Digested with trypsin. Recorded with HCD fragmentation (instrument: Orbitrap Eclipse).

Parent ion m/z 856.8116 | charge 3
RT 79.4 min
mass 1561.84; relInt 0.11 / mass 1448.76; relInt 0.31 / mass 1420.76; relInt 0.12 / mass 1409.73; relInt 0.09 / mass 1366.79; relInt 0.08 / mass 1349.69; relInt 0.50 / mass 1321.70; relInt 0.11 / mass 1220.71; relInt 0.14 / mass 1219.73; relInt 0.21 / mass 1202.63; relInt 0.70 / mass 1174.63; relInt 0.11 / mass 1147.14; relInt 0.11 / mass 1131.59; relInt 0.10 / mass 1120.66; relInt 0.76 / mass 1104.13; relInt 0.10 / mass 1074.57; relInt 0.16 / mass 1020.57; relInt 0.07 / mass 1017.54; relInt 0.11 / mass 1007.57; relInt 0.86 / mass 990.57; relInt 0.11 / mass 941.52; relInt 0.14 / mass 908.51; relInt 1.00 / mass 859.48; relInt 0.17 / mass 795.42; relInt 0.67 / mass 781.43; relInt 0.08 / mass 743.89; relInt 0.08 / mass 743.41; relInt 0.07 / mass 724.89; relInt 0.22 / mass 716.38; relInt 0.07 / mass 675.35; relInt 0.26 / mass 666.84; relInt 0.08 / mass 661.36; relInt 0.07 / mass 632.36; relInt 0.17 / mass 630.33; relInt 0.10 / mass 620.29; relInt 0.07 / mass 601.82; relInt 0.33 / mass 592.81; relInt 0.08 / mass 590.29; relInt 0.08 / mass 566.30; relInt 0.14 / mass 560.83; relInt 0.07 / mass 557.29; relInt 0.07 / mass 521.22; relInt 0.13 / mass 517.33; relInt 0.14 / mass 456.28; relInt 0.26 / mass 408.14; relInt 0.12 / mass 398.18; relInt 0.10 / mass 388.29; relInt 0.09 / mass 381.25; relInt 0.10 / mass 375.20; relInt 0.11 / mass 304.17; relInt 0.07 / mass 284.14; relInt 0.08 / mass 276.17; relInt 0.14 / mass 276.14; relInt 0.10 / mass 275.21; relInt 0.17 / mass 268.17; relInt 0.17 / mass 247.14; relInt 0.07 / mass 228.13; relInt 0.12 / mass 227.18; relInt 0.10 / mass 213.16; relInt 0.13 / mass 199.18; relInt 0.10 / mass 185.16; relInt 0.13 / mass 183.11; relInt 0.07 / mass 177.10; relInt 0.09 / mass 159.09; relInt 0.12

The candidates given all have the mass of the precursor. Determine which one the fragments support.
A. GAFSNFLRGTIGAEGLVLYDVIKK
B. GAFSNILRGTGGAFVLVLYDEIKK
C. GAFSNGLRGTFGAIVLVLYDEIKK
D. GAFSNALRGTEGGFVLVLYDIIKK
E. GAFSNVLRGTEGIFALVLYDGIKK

Option: B; peptide: GAFSNILRGTGGAFVLVLYDEIKK. In terms of matched b and y ions, the counts are 4 for A, 27 for B, 18 for C, 4 for D and 4 for E.

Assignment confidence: confident, 99%
Ion assignments:
* 908.51 = y7
* 1007.57 = y8
* 1120.66 = y9
* 1202.63 = b13
* 795.42 = y6
* 1349.69 = b14
* 601.82 = b13++
* 1448.76 = b15
* 675.35 = b14++
* 724.89 = b15++
* 1219.73 = y10
* 275.21 = y2
* 859.48 = b8
* 632.36 = y5
* 1074.57 = b11
* 566.30 = b12++
* 517.33 = y4
* 213.16 = int. VL
* 185.16 = int. VL-CO
* 521.22 = int. LYDE
* 228.13 = int. NI
* 1420.76 = a15
* 408.14 = int. YDE
* 1561.84 = b16
* 1017.54 = b10
* 1321.70 = a14
* 375.20 = int. GAFV
* 1147.14 = y21++
* 1174.63 = a13
* 276.14 = b3
* 1131.59 = b12
* 227.18 = int. IL
* 199.18 = int. IL-CO
* 388.29 = y3
* 666.84 = b14-NH3++
* 592.81 = b13-H2O++
* 781.43 = b16++
* 1366.79 = y11
* 590.29 = b6
* 247.14 = int. FV
* 560.83 = y9++
* 557.29 = b12-H2O++